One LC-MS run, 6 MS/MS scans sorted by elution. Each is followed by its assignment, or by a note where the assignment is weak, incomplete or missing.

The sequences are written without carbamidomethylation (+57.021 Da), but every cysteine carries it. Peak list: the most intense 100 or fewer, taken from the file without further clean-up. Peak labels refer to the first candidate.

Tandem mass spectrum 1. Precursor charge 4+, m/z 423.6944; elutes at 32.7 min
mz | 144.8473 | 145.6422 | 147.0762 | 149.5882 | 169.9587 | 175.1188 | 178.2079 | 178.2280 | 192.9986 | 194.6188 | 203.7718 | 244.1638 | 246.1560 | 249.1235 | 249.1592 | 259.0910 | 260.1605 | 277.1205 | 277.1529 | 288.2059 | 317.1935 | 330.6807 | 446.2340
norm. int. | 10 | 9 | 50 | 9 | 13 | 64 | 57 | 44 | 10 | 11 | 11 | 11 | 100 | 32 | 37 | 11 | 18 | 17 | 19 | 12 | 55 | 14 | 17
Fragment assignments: 175.1188 y1; 246.1560 y2; 317.1935 y3; 446.2340 y4
Plausible peptides:
* AGEK(+114.04)HCFTSNEAAR (confidence 90%)
Molecular formula: C68H106N24O25S; Calculated monoisotopic mass: 1690.7482 Da; Cleavages seen: 4 of 13; Source protein: tRNA (guanine(6)-N(2))-methyltransferase THUMP3 (THUMPD3, Q9BV44); Protein positions: 234-247; Precursor neutral mass: 1690.748 Da

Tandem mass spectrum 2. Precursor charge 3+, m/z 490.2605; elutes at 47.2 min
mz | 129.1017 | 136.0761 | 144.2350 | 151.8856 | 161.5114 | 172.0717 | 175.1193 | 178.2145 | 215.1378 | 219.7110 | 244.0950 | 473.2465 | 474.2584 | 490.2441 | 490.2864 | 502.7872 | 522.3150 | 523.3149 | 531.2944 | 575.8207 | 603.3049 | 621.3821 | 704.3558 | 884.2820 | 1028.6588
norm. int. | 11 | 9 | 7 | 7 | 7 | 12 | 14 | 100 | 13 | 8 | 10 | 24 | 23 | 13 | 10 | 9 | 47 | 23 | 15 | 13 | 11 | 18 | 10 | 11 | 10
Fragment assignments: 172.0717 b2; 175.1193 y1; 522.3150 y4; 523.3149 y4 isotope; 575.8207 y9 2+; 621.3821 y5
Plausible peptides:
* GNFTEGK(+114.04)VPHIR (confidence 90%)
Molecular formula: C64H101N21O19; Calculated monoisotopic mass: 1467.7583 Da; Cleavages seen: 5 of 11; Source protein: Serine/threonine-protein kinase 33 (STK33, Q9BYT3); Protein positions: 94-105; Precursor neutral mass: 1467.760 Da

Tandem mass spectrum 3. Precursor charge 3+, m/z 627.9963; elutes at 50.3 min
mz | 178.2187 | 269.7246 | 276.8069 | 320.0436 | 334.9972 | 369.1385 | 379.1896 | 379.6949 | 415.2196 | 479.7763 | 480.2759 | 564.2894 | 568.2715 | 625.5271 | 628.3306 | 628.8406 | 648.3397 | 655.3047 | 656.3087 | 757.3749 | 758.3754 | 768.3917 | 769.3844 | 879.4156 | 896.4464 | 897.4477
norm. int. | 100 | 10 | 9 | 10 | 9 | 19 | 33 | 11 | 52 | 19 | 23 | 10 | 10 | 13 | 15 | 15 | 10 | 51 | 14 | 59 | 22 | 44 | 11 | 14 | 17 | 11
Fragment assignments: 568.2715 y5; 655.3047 y6; 656.3087 y6 isotope; 768.3917 y7; 879.4156 y8-NH3; 896.4464 y8; 897.4477 y8 isotope
Plausible peptides:
* K(+114.04)IMEEKIQISGSNYK (confidence 60%)
* KIMEEK(+114.04)IQISGSNYK (confidence 30%)
Too few site-determining ions to place the modification firmly.
Source protein: E3 ubiquitin-protein ligase XIAP (XIAP, P98170); Protein positions: 391-405; Precursor neutral mass: 1880.967 Da

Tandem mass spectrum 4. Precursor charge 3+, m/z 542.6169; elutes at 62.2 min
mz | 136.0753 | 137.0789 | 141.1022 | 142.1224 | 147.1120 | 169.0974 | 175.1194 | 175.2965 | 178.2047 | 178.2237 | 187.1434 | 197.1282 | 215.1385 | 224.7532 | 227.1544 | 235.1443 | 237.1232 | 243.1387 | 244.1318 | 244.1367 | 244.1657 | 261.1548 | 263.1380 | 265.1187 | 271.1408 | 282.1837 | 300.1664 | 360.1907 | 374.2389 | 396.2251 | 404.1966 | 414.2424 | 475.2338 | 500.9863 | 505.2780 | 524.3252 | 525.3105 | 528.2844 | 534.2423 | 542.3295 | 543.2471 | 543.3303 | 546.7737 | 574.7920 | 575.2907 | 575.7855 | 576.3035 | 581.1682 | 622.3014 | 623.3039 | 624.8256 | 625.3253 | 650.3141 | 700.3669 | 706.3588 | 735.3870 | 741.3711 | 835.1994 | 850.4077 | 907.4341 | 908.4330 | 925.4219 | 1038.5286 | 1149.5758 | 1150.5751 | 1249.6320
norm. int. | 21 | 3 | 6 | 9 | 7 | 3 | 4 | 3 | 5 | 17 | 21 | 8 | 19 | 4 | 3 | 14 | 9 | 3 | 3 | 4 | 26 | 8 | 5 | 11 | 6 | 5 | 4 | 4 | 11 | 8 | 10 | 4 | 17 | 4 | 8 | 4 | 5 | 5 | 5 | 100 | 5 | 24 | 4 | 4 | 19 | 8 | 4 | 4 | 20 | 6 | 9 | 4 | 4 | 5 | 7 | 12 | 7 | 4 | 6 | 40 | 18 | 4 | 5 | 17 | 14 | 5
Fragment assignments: 136.0753 Y immonium; 137.0789 Y immonium isotope; 147.1120 y1; 187.1434 a2; 197.1282 b2-H2O; 215.1385 b2; 235.1443 internal YV-CO; 237.1232 internal TY-CO; 244.1657 y2; 263.1380 internal YV; 265.1187 internal TY; 300.1664 internal K(+114.04)G; 360.1907 b3-H2O; 404.1966 y3; 475.2338 y4; 505.2780 internal YVK(+114.04); 575.2907 y9 2+; 576.3035 b9 2+; 622.3014 y5; 623.3039 y5 isotope; 624.8256 y10 2+; 625.3253 y10 2+ isotope; 706.3588 y11 2+; 735.3870 y6; 850.4077 y7; 907.4341 y8; 908.4330 y8 isotope; 1149.5758 y9; 1150.5751 y9 isotope
Plausible peptides:
* ITYVK(+114.04)GDLFACPK (confidence 99%)
Molecular formula: C74H116N18O21S; Calculated monoisotopic mass: 1624.8283 Da; Cleavages seen: 11 of 12; Source protein: ADP-ribose glycohydrolase OARD1 (OARD1, Q9Y530); Protein positions: 14-26; Precursor neutral mass: 1624.829 Da

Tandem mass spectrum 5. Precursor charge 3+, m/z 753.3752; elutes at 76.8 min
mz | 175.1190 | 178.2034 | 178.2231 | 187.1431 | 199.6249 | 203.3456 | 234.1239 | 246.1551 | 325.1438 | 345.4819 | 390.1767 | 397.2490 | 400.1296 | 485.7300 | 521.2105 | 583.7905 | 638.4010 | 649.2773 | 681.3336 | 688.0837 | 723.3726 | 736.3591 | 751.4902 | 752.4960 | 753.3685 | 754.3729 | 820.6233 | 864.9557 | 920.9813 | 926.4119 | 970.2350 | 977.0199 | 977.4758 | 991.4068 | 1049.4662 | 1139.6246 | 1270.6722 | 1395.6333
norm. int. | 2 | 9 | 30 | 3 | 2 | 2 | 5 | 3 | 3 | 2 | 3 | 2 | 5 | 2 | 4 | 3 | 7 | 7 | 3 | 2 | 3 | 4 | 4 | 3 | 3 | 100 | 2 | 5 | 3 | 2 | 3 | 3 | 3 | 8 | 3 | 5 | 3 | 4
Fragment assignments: 397.2490 y3; 400.1296 b3-H2O; 485.7300 b7-H2O 2+; 638.4010 y5; 751.4902 y6; 752.4960 y6 isotope; 920.9813 y14 2+; 1139.6246 y9; 1270.6722 y10
Plausible peptides:
* ECQLTNK(+114.04)MDCLLLQHLK (confidence 90%)
Molecular formula: C94H160N28O30S3; Calculated monoisotopic mass: 2257.1017 Da; Cleavages seen: 6 of 16; Source protein: Actin-related protein 8 (ACTR8, Q9H981); Protein positions: 331-347; Precursor neutral mass: 2257.104 Da

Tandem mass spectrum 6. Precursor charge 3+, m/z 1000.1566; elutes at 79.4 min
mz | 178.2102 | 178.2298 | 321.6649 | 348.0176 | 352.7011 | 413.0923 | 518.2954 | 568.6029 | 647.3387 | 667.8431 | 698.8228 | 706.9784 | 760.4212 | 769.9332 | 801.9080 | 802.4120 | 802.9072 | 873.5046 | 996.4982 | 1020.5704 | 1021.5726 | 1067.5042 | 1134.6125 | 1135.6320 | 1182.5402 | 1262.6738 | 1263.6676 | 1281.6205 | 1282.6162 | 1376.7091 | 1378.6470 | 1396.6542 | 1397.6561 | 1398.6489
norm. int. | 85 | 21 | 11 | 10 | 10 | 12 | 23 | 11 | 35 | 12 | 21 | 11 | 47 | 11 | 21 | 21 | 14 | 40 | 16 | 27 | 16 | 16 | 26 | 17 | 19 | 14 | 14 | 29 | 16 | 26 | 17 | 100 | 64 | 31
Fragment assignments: 518.2954 y5; 647.3387 y6; 698.8228 b12 2+; 760.4212 y7; 801.9080 y14 2+; 802.4120 y14 2+ isotope; 802.9072 y14 2+ 2nd isotope; 873.5046 y8; 996.4982 b8; 1020.5704 y9; 1021.5726 y9 isotope; 1134.6125 y10; 1182.5402 b10; 1262.6738 y11; 1263.6676 y11 isotope; 1281.6205 b11; 1282.6162 b11 isotope; 1376.7091 y12; 1378.6470 b12-H2O; 1396.6542 b12; 1397.6561 b12 isotope; 1398.6489 b12 2nd isotope
Plausible peptides:
* (-17.03)-QAALK(+114.04)SHYADVDPENQNFLLESNLGK (confidence 90%)
Molecular formula: C131H200N36O45; Calculated monoisotopic mass: 2997.4468 Da; Cleavages seen: 12 of 25; Source protein: Sodium-coupled neutral amino acid symporter 2 (SLC38A2, Q96QD8); Protein positions: 34-59; Precursor neutral mass: 2997.448 Da

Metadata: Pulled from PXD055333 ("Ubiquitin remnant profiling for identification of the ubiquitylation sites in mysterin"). The sample originates from Homo sapiens. Recorded for this sample: strain: HEK293T; material: cells; genotype: mysterin RING finger mutant (H4014N) overexpression; extract: K-ε-GG ubiquitin remnant peptide enrichment. Enzyme used for proteolysis: trypsin. Instrument: Orbitrap Fusion Lumos, HCD.